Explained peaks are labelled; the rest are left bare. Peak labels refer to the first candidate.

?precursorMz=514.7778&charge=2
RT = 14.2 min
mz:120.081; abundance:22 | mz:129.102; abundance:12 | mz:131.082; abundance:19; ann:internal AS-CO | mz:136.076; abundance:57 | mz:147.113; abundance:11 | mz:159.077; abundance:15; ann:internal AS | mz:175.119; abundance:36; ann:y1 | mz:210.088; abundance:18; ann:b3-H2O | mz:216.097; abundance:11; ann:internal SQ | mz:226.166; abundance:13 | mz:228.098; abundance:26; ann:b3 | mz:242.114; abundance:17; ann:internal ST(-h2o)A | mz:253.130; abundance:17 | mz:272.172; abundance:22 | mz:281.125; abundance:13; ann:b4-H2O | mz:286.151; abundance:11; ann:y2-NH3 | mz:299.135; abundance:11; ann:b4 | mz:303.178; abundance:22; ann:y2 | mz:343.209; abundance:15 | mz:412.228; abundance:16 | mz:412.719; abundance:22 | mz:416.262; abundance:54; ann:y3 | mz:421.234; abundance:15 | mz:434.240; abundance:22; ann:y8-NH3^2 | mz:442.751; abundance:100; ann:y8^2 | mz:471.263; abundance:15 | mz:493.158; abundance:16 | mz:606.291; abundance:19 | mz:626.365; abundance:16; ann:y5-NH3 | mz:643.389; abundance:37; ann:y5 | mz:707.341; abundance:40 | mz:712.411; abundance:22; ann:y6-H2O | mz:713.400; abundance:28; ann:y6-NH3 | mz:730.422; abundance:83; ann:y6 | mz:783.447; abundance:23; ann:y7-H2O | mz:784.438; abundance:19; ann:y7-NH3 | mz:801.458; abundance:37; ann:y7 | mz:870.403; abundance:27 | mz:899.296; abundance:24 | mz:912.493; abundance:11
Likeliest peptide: GST(-h2o)ASQVLQR [0.80] / GS(-h2o)TASQVLQR [0.10]
The peaks do not settle the modification site.
Observed mass: 1027.541 Da

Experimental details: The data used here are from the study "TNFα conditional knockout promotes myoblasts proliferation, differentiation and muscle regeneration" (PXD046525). The sample originates from Mus musculus. The sample: material: primary myoblasts; genotype: floxed control (Tnf flox); time: 2 days differentiation; extract: cytoplasmic protein fraction. Enzymatic digestion was performed using trypsin. MS instrument: Orbitrap Exploris 480 | fragmentation: HCD.